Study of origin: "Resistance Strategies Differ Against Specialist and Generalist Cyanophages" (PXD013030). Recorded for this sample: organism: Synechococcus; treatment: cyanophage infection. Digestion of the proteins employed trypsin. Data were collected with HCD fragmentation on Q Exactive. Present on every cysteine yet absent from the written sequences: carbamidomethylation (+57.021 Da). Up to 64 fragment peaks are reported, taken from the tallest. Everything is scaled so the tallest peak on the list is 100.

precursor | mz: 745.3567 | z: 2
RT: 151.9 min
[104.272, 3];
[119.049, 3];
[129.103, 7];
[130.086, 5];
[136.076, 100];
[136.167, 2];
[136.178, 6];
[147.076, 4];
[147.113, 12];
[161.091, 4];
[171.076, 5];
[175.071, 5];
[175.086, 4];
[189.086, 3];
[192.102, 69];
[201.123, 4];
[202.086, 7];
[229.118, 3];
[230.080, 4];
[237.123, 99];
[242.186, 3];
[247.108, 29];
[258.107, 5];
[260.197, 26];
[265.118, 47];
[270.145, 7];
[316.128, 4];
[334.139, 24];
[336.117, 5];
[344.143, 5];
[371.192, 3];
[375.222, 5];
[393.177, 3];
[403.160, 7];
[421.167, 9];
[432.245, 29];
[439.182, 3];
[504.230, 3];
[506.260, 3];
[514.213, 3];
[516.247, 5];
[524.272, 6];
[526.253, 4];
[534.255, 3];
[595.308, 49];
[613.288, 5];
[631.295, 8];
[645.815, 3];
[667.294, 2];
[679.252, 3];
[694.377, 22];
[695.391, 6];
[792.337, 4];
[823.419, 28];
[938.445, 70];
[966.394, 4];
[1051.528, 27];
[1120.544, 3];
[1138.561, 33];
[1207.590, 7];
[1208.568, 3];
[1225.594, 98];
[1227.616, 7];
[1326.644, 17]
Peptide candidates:
* YTSSLDEVYGDLK	confident, 99%
PTMs: none
Calculated monoisotopic mass: 1488.6984 Da
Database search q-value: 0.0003
Measured neutral mass: 1488.699 Da
Peaks accounted for: 136.076: Y immonium | 237.123: a2 | 1225.594: y11 | 938.445: y8 | 595.308: y5 | 265.118: b2 | 1138.561: y10 | 247.108: b2-H2O | 432.245: y4 | 823.419: y7 | 1051.528: y9 | 260.197: y2 | 334.139: b3-H2O | 694.377: y6 | 1326.644: y12 | 147.113: y1 | 421.167: b4-H2O | 129.103: y1-H2O | 1207.590: y11-H2O | 175.071: int. SS | 336.117: int. YGD | 344.143: int. DEV | 375.222: y3 | 171.076: int. TS-H2O | 130.086: y1-NH3 | 201.123: int. SL | 147.076: int. SS-CO | 161.091: int. TS-CO | 189.086: int. TS | 1120.544: y10-H2O | 439.182: b4 | 534.255: b5-H2O | 229.118: int. LD | 1208.568: y11-NH3 | 242.186: y2-H2O | 667.294: b6